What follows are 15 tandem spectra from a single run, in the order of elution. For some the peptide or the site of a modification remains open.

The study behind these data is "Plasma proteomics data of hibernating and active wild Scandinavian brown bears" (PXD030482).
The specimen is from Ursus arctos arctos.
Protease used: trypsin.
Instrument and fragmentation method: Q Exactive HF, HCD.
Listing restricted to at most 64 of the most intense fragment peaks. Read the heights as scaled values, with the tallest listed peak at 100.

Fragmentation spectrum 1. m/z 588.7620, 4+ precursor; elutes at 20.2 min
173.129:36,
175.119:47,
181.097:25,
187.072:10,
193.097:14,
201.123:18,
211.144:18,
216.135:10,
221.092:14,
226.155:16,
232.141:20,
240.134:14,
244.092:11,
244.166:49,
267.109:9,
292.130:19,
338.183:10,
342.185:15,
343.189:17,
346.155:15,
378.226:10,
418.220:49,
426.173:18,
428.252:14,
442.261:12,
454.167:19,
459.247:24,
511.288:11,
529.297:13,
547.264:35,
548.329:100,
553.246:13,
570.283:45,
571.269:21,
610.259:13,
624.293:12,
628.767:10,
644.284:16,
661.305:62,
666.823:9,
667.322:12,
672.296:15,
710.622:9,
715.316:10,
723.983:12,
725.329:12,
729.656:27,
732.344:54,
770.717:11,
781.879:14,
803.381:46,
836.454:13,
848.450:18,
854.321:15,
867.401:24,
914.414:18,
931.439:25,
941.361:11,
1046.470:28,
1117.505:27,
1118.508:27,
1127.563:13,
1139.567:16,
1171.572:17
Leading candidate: YGDSGHGVEDSKADQAANEWGR as its M+3 isotope, probability 0.99
Modified residues: none
Molecular formula: C97H141N31O38
Order not shown by the fragments: Y1-G2, D3-D10, S11-K12
Assigned peaks: y1+ (175.119); a2+ (193.097); b2+ (221.092); y2+ (232.141); y3+ (418.220); y4+ (547.264); y5-NH3+ (644.284); y5+ (661.305); y12++ (666.823); y12++ 13C (667.322); y6-NH3+ (715.316); y6+ (732.344); y7+ (803.381); y8-NH3+ (914.414); y8+ (931.439); y9+ (1046.470); y10+ (1117.505); y10+ 13C (1118.508)

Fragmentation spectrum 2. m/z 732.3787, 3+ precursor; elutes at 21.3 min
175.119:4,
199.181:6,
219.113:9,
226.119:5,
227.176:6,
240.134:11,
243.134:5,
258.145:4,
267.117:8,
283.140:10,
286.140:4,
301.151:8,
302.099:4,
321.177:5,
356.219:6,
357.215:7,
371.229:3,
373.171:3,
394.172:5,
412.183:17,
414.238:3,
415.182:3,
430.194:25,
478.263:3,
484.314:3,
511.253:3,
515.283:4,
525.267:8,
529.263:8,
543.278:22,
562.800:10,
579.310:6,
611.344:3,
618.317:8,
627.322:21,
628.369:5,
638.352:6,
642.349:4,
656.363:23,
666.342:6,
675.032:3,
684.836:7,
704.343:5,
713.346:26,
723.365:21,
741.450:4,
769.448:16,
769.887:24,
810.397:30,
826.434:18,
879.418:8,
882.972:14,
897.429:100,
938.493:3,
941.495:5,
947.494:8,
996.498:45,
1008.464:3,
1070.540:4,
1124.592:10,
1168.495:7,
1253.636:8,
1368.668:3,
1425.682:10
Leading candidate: GDKELLIGN[Deamidated]EKVSSGSTTTTR as its M+1 isotope, probability 0.90
Modified residues: deamidation on N9
Molecular formula: C90H156N26O37
Order not shown by the fragments: G1-K3
Assigned peaks: y1+ (175.119); internal-LL-CO (199.181); internal-LL (227.176); internal-KE-H2O (240.134); internal-EL (243.134); internal-KE (258.145); b3-H2O+ (283.140); internal-IGN[Deamidated] (286.140); b3+ (301.151); internal-GN[Deamidated]E (302.099); internal-ELL (356.219); internal-EKV (357.215); internal-KEL (371.229); internal-DKE (373.171); b4-H2O+ (412.183); internal-IGN[Deamidated]E (415.182); b4+ (430.194); y4+ (478.263); internal-KELL (484.314); a5+ (515.283); b5-H2O+ (525.267); b5+ (543.278); y11++ (562.800); y5+ (579.310); y12-H2O++ (618.317); y12++ (627.322); a6+ (628.369); b6-H2O+ (638.352); b6+ (656.363); y6+ (666.342); y13++ (684.836); y14-H2O++ (704.343); y14++ (713.346); y7+ (723.365); a7+ (741.450); b7+ (769.448); y15++ (769.887); y8+ (810.397); y16++ (826.434); y9-H2O+ (879.418); y17++ (882.972); y9+ (897.429); y18-H2O++ (938.493); b9+ (941.495); y18++ (947.494); y10+ (996.498); b10+ (1070.540); y11+ (1124.592); y12+ (1253.636); y13+ (1368.668); y14+ (1425.682)

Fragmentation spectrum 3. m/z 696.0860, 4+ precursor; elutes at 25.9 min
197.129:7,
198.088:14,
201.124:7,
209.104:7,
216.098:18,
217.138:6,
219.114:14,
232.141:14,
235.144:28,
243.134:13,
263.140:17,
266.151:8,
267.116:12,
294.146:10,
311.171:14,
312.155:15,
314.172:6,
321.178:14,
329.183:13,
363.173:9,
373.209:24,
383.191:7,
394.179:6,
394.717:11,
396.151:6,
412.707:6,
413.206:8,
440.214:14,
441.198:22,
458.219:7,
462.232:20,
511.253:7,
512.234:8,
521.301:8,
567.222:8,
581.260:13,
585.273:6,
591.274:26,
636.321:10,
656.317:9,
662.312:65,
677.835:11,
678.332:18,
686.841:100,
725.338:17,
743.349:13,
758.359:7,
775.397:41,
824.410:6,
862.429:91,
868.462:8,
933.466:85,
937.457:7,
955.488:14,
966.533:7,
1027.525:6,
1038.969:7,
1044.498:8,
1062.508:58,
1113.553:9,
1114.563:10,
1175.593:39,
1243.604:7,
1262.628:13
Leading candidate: YVMLPVADQDNC[Carbamidomethyl]VKHYEGSTVPEK as its M+2 isotope, probability 0.35
Assigned peaks: a2+ (235.144); b2+ (263.140); y3+ (373.209); b3+ (394.179); y20+++ (758.359); y18++ (1038.969)

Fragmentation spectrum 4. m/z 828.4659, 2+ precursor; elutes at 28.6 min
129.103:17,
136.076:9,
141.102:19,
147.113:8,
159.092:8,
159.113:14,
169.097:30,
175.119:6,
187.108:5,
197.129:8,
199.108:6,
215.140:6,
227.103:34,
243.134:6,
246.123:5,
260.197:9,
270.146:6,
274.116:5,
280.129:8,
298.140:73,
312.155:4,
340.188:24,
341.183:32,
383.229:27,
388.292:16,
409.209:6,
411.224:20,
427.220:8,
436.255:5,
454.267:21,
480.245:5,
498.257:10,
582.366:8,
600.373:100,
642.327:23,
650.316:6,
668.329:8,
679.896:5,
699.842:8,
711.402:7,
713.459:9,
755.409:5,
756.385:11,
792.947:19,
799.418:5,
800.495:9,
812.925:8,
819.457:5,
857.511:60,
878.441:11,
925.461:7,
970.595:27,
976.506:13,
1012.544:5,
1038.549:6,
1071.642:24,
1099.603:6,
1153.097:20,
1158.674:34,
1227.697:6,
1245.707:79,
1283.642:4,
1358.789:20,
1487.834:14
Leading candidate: APEISSTLGSIPDKLK, probability 0.99
Modified residues: none
Molecular formula: C73H126N18O25
Order not shown by the fragments: P12-D13
Assigned peaks: y1-H2O+ (129.103); a2+ (141.102); y1+ (147.113); b2+ (169.097); internal-TL-H2O (197.129); internal-PE-CO (199.108); internal-TL (215.140); internal-PE (227.103); internal-EI (243.134); y2+ (260.197); a3+ (270.146); b3-H2O+ (280.129); b3+ (298.140); internal-PEI (340.188); internal-PDK (341.183); a4+ (383.229); y3+ (388.292); b4+ (411.224); internal-PEIS (427.220); internal-IPDK (454.267); b5-H2O+ (480.245); b5+ (498.257); y5-H2O+ (582.366); y5+ (600.373); b7-H2O+ (668.329); y13++ (679.896); y6+ (713.459); b15++ (755.409); y15++ (792.947); b8+ (799.418); y7+ (800.495); prec-H2O++ (819.457); y8+ (857.511); b10-H2O+ (925.461); y9+ (970.595); b11-H2O+ (1038.549); y10+ (1071.642); y11+ (1158.674); y12-H2O+ (1227.697); y12+ (1245.707); y13+ (1358.789); y14+ (1487.834)

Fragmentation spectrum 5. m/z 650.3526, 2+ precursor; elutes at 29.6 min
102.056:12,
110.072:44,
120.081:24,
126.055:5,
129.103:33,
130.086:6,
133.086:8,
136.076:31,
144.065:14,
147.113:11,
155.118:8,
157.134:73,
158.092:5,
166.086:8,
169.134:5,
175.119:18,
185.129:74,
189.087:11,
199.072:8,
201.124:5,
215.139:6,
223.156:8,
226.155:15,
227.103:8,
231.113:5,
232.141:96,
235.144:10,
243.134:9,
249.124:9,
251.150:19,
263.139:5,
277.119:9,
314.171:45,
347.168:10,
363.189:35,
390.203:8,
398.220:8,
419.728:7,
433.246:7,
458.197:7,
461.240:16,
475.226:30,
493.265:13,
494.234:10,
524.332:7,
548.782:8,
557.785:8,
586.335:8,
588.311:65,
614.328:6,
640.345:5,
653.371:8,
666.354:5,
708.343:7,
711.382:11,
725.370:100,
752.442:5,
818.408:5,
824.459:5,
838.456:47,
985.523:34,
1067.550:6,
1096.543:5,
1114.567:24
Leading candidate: ALEFLHLQDGR as its M+1 isotope, probability 0.90
Modified residues: none
Molecular formula: C58H91N17O17
Order not shown by the fragments: none
Assigned peaks: imm. E (102.056); imm. H (110.072); imm. F (120.081); a2+ (157.134); y1-NH3+ (158.092); y1+ (175.119); b2+ (185.129); internal-LE-CO (215.139); internal-LH-CO (223.156); y2+ (232.141); internal-LE (243.134); internal-EF-CO (249.124); internal-LH (251.150); internal-EF (277.119); b3+ (314.171); y3+ (347.168); y6++ (363.189); internal-LEF (390.203); internal-FLH (398.220); y7++ (419.728); a4+ (433.246); y4-NH3+ (458.197); b4+ (461.240); y4+ (475.226); y8++ (493.265); internal-HLQD (494.234); y9-H2O++ (548.782); y9++ (557.785); y5+ (588.311); y10++ (614.328); y6-NH3+ (708.343); b6+ (711.382); y6+ (725.370); y7+ (838.456); y8+ (985.523); b9+ (1067.550); y9+ (1114.567)

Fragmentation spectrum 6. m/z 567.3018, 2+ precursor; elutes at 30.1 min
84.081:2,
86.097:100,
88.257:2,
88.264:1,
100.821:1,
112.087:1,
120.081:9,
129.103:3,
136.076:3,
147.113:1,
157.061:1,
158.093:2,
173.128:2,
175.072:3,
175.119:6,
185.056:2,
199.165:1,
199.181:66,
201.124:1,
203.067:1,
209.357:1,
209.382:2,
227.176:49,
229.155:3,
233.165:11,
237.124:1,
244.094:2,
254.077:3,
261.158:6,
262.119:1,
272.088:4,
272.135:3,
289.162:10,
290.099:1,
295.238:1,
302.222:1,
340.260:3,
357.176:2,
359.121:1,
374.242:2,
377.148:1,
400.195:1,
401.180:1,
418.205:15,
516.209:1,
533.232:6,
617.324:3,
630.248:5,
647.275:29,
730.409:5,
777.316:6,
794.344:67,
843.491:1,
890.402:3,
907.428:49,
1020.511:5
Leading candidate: DSSLLNELNK as its M+1 isotope, probability 0.80
Assigned peaks: imm. K-NH3 (84.081); imm. L/I (86.097); y1-H2O+ (129.103); y1+ (147.113); a2+ (175.072); b2-H2O+ (185.056); b2+ (203.067); y2+ (261.158); b3-H2O+ (272.088); b3+ (290.099); internal-LNE (357.176); y3+ (374.242); y5+ (617.324); y6+ (730.409); y7+ (843.491)

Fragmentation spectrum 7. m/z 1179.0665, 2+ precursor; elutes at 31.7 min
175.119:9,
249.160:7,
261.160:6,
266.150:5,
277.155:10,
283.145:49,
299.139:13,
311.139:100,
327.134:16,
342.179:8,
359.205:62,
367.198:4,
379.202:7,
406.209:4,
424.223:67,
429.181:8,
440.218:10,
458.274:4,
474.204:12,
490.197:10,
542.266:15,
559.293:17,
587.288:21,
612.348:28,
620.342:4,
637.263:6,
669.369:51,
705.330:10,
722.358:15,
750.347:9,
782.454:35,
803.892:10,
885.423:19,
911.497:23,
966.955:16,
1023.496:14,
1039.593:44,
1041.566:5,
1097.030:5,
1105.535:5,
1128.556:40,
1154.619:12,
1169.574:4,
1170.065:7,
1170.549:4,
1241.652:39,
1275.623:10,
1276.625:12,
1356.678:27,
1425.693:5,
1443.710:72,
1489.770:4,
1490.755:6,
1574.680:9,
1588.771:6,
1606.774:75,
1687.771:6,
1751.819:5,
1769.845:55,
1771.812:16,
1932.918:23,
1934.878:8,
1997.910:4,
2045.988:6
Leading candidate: YFLYYYSDSDKELGPGVPSR as its M+1 isotope, probability 0.99
Modified residues: none
Molecular formula: C110H154N24O34
Order not shown by the fragments: P15-G16, P18-S19
Assigned peaks: y1+ (175.119); internal-LY-CO (249.160); internal-FL (261.160); internal-LY (277.155); a2+ (283.145); internal-YY-CO (299.139); b2+ (311.139); internal-YY (327.134); y3-NH3+ (342.179); y3+ (359.205); b3-H2O+ (406.209); b3+ (424.223); internal-LYY (440.218); y4+ (458.274); internal-YYY (490.197); a4+ (559.293); b4+ (587.288); y6+ (612.348); y7+ (669.369); y14++ (722.358); b5+ (750.347); y8+ (782.454); y15++ (803.892); y16++ (885.423); y9+ (911.497); y17++ (966.955); y18++ (1023.496); y10+ (1039.593); y19++ (1097.030); y11+ (1154.619); y12+ (1241.652); y13+ (1356.678); y14-H2O+ (1425.693); y14+ (1443.710); b12+ (1574.680); y15-H2O+ (1588.771); y15+ (1606.774); b13+ (1687.771); y16-H2O+ (1751.819); y16+ (1769.845); y17+ (1932.918); b17+ (1997.910); y18+ (2045.988)

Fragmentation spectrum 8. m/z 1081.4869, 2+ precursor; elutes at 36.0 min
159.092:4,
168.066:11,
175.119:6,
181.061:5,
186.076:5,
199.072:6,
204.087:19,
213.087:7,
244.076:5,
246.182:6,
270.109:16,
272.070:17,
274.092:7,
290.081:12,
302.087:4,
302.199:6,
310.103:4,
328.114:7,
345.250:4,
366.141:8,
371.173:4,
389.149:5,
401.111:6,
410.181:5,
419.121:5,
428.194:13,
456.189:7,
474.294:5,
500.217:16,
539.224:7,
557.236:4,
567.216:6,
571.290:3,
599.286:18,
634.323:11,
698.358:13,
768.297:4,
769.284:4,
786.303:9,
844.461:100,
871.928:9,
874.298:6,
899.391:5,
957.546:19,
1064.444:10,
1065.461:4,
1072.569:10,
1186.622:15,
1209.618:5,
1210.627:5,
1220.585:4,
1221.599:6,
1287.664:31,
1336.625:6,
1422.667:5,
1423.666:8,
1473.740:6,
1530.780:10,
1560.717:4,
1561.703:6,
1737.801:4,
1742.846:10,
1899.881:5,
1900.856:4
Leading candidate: EC[Carbamidomethyl]EPDGWTNDIPLC[Carbamidomethyl]EVVK as its M+1 isotope, probability 0.99
Modified residues: carbamidomethylation on C2 and carbamidomethylation on C14
Molecular formula: C92H141N23O33S2
Order not shown by the fragments: E1-C2, P4-D5, P12-L13, V17-K18
Assigned peaks: imm. W (159.092); internal-PD (213.087); y2+ (246.182); internal-PDG (270.109); b2-H2O+ (272.070); b2+ (290.081); y3+ (345.250); internal-PLC[Carbamidomethyl] (371.173); internal-C[Carbamidomethyl]EV (389.149); b3-H2O+ (401.111); b3+ (419.121); internal-PDGW (456.189); y4+ (474.294); internal-PLC[Carbamidomethyl]E (500.217); internal-PDGWT (557.236); internal-PLC[Carbamidomethyl]EV (599.286); y5+ (634.323); internal-PLC[Carbamidomethyl]EVV (698.358); y7+ (844.461); y15++ (871.928); b7+ (874.298); y8+ (957.546); y9+ (1072.569); y10+ (1186.622); y11+ (1287.664); y12+ (1473.740); y13+ (1530.780); y15+ (1742.846)

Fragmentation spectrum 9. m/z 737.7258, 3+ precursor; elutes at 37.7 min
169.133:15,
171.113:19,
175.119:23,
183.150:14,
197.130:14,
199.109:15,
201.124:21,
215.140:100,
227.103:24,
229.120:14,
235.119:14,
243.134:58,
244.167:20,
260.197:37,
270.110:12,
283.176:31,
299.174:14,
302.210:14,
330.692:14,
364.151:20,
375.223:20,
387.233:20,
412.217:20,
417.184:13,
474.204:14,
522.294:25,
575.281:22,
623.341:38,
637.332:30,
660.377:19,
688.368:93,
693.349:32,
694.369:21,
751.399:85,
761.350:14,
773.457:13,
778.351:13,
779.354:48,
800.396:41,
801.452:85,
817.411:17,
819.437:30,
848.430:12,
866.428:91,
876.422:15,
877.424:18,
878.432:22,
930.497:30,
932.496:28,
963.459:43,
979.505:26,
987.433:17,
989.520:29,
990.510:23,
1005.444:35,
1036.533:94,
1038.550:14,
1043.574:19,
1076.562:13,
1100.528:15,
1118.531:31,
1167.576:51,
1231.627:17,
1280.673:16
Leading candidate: LEPGKEYLIMGLDGATFDLK as its M+1 isotope, probability 0.90
Modified residues: none
Molecular formula: C101H160N22O31S
Order not shown by the fragments: L1-E2, P3-Y7, G14-A15, L19-K20
Assigned peaks: internal-GL (171.113); internal-EP-CO (199.109); internal-LD-CO (201.124); a2+ (215.140); internal-EP (227.103); internal-LD (229.120); b2+ (243.134); y2+ (260.197); internal-PGK (283.176); internal-TFD (364.151); y3+ (375.223); internal-EPGK (412.217); internal-MGLD (417.184); y4+ (522.294); y11-H2O++ (575.281); y5+ (623.341); y13-H2O++ (688.368); y7+ (751.399); b7+ (817.411); y8+ (866.428); b8+ (930.497); y9+ (979.505); y10+ (1036.533); b9+ (1043.574); y11+ (1167.576); b11+ (1231.627); y12+ (1280.673)

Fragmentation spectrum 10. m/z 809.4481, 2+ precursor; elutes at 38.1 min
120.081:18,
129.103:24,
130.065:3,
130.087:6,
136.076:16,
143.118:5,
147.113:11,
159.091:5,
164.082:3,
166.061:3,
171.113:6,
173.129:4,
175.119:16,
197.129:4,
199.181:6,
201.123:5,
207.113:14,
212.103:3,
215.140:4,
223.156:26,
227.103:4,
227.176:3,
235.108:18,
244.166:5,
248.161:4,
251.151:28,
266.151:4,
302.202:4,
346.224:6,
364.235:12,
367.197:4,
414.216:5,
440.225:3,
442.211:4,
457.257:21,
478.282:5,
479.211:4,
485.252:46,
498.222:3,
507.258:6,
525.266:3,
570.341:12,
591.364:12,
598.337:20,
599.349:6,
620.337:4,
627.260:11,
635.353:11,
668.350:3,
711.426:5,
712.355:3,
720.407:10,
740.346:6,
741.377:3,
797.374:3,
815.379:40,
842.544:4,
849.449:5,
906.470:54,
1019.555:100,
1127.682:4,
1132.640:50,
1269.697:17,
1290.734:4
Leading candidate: AYLHILGEELGFVR as its M+1 isotope, probability 0.99
Modified residues: none
Molecular formula: C76H117N19O20
Order not shown by the fragments: A1-Y2, G11-V13
Assigned peaks: imm. F (120.081); imm. Y (136.076); internal-LG-CO (143.118); internal-LG (171.113); y1+ (175.119); internal-IL-CO (199.181); a2+ (207.113); internal-LH-CO (223.156); internal-IL (227.176); b2+ (235.108); internal-LH (251.151); internal-LHI (364.235); internal-YLH (414.216); a4+ (457.257); y4+ (478.282); b4+ (485.252); a5+ (570.341); y5+ (591.364); b5+ (598.337); y11++ (635.353); b6+ (711.426); y6+ (720.407); y7+ (849.449); y8+ (906.470); y9+ (1019.555); y10+ (1132.640); y11+ (1269.697)

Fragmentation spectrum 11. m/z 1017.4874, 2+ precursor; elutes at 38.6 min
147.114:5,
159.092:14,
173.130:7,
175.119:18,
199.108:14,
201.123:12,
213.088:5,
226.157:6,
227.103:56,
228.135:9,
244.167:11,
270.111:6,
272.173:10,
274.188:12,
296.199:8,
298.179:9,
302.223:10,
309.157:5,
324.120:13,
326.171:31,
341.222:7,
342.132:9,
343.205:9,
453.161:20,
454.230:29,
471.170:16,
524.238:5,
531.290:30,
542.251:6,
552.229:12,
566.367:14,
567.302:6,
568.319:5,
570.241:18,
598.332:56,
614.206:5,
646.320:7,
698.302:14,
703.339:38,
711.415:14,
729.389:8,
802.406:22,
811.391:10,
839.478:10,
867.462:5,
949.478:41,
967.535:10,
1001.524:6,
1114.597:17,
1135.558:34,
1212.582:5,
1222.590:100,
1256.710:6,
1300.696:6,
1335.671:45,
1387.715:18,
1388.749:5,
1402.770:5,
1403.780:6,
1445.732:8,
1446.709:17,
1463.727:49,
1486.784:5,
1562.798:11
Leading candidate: EDPQ[Deamidated]VQISWFVGDQEVR as its M+1 isotope, probability 0.90
Modified residues: deamidation on Q4
Molecular formula: C90H133N23O31
Order not shown by the fragments: E1-P3, Q14-E15
Assigned peaks: imm. W (159.092); internal-IS-CO (173.130); y1+ (175.119); internal-PQ[Deamidated]-CO (199.108); internal-IS (201.123); internal-DP (213.088); internal-PQ[Deamidated] (227.103); internal-VQ (228.135); y2+ (274.188); b3-H2O+ (324.120); internal-PQ[Deamidated]V (326.171); internal-VQI (341.222); b3+ (342.132); b4-H2O+ (453.161); internal-PQ[Deamidated]VQ (454.230); b4+ (471.170); y4+ (531.290); b5-H2O+ (552.229); b5+ (570.241); y5+ (646.320); b6+ (698.302); y6+ (703.339); y7+ (802.406); b7+ (811.391); y8+ (949.478); y9+ (1135.558); y10+ (1222.590); y11+ (1335.671); y12-H2O+ (1445.732); y12-NH3+ (1446.709); y12+ (1463.727); y13+ (1562.798)

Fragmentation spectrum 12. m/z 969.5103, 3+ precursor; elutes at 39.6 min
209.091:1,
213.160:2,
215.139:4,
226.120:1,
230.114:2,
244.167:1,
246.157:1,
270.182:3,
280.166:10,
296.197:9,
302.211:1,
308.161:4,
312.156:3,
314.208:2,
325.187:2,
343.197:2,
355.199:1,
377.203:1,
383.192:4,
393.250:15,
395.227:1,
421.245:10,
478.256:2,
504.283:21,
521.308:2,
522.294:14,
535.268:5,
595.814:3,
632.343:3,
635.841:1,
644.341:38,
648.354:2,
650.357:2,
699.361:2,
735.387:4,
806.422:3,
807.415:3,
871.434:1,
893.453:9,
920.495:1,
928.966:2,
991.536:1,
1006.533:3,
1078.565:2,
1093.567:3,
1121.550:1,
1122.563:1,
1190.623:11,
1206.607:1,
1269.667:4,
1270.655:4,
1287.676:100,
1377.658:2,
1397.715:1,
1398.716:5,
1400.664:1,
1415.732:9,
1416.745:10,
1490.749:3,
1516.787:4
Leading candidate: [Delta:H(2)C(2)]-VADALTTAAGHLDDLPGALSALSDLHAHK, probability 0.30
Assigned peaks: b3+ (312.156); a4+ (355.199); b4+ (383.192); y7+ (807.415); y8+ (920.495); y9+ (991.536); y10+ (1078.565); b14+ (1377.658); b15+ (1490.749)

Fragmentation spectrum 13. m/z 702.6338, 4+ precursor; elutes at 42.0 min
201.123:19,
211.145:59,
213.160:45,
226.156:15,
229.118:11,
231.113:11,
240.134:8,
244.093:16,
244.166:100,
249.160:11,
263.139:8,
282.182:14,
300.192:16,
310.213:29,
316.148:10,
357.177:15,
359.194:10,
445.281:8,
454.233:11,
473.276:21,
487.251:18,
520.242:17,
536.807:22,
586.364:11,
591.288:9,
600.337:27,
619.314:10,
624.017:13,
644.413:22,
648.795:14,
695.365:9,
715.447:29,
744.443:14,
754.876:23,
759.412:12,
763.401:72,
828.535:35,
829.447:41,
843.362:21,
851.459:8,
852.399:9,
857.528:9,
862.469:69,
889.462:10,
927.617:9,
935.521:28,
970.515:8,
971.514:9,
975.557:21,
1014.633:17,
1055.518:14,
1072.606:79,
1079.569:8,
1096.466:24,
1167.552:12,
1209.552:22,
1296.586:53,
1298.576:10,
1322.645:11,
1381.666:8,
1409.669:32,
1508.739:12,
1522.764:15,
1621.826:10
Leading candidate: IVSLDENFHPLNELIPLVYIQDPK as its M+1 isotope, probability 0.99
Modified residues: none
Molecular formula: C131H204N30O38
Order not shown by the fragments: I1-V2, L4-H9, P10-E13, P23-K24
Assigned peaks: internal-SL (201.123); internal-PL (211.145); b2+ (213.160); y2-H2O+ (226.156); internal-LD (229.118); internal-EN (244.093); y2+ (244.166); internal-VY (263.139); b3-H2O+ (282.182); b3+ (300.192); internal-PLV (310.213); internal-LNE (357.177); y3+ (359.194); internal-PLNE (454.233); internal-PLVY (473.276); y4+ (487.251); internal-YIQD (520.242); y9++ (536.807); internal-PLVYI (586.364); y5+ (600.337); b13++ (754.876); y6+ (763.401); y7+ (862.469); y8+ (975.557); b9+ (1055.518); y9+ (1072.606); b13+ (1508.739); b14+ (1621.826)

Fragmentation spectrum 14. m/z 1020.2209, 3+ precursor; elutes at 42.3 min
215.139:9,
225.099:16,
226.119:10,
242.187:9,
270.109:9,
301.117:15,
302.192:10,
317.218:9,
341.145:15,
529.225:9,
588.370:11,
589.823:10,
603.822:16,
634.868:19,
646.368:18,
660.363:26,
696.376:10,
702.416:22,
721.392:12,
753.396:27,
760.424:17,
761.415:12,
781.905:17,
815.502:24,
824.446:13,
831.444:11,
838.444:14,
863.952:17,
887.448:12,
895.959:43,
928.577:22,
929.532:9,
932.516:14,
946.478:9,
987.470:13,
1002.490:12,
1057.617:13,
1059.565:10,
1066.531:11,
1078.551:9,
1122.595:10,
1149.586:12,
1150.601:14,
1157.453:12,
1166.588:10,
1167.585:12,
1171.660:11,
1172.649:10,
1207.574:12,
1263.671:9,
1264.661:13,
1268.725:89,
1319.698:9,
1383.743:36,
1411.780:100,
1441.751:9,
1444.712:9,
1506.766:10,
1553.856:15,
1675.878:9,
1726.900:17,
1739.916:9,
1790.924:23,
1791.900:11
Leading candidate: MSALIQVHASQPSSLLEINYLGQEVSLK as its M+3 isotope, probability 0.60
Assigned peaks: y4-NH3++ (215.139); y10+ (1150.601); b11+ (1166.588); b11+ 13C (1167.585); y25++ (1383.743)

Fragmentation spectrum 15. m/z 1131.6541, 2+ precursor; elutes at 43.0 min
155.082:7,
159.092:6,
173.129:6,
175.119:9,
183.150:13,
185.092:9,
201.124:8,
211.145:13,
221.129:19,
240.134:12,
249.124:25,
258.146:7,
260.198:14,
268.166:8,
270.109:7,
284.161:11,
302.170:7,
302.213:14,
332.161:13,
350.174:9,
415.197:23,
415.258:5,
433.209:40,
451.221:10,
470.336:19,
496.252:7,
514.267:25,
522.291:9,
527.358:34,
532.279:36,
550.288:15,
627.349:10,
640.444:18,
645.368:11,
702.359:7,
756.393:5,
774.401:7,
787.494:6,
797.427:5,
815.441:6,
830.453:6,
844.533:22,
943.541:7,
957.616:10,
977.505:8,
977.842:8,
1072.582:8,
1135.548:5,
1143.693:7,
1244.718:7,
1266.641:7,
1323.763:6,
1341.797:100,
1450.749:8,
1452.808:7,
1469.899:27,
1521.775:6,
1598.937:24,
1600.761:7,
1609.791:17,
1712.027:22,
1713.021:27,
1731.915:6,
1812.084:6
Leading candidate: TFTTVIEKPTWLGFLGPIIK as its M+1 isotope, probability 0.99
Modified residues: none
Molecular formula: C111H173N23O27
Order not shown by the fragments: T1-F2, P9-T10, G13-F14, P17-I18, I19-K20
Assigned peaks: internal-GP (155.082); imm. W (159.092); internal-TV-CO (173.129); internal-PI-CO (183.150); internal-TV (201.124); internal-PI (211.145); a2+ (221.129); internal-EK-H2O (240.134); b2+ (249.124); internal-EK (258.146); y2+ (260.198); internal-LGP (268.166); internal-TTV-H2O (284.161); internal-TTV (302.170); b3-H2O+ (332.161); b3+ (350.174); internal-TTVI (415.258); b4-H2O+ (433.209); b4+ (451.221); y4+ (470.336); a5+ (522.291); y5+ (527.358); b5-H2O+ (532.279); b5+ (550.288); y6+ (640.444); b6-H2O+ (645.368); internal-PTWLGF (702.359); b7-H2O+ (774.401); y8+ (844.533); y9+ (957.616); y10+ (1143.693); y12+ (1341.797); y13+ (1469.899); y14+ (1598.937); y15+ (1712.027); y15+ 13C (1713.021)